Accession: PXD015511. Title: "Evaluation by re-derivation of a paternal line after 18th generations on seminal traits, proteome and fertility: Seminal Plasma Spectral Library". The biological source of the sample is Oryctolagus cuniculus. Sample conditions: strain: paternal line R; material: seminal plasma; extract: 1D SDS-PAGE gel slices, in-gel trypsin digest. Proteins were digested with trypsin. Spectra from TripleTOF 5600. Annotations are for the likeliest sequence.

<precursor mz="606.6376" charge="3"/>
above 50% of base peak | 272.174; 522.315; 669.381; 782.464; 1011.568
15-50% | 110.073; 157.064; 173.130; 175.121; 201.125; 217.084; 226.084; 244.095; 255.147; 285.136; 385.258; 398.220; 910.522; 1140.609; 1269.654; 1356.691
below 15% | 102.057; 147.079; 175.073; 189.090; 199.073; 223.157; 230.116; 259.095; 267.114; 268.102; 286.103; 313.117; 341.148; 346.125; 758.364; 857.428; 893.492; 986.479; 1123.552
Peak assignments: 175.121 [y1 +R], 272.174 [y2 +P], 385.258 [y3 +I], 522.315 [y4 +H], 669.381 [y5 +F], 782.464 [y6 +L], 910.522 [y7 +Q], 1011.568 [y8 +T], 1140.609 [y9 +E], 1269.654 [y10 +E], 1356.691 [y11 +S], 201.125 [b2 +LS], 255.147 [y2-NH3], 893.492 [y7-NH3], 173.130 [a2], 175.073 [SS internal], 199.073 [SE-H2O internal], 217.084 [SE internal], 285.136 [FH internal], 346.125 [SEE internal], 398.220 [LFH internal], 110.073 [imm H]
Matches:
* LSSSSSEETQLFHIPR - 99%
Precursor mass error: -2.5 ppm; Backbone bonds with an ion: 12 of 15; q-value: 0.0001; Protein: Prominin 2 (PROM2, G1SMB9); Protein positions: 813-828; Taxon: Oryctolagus cuniculus; Order taken from the database: L1-S2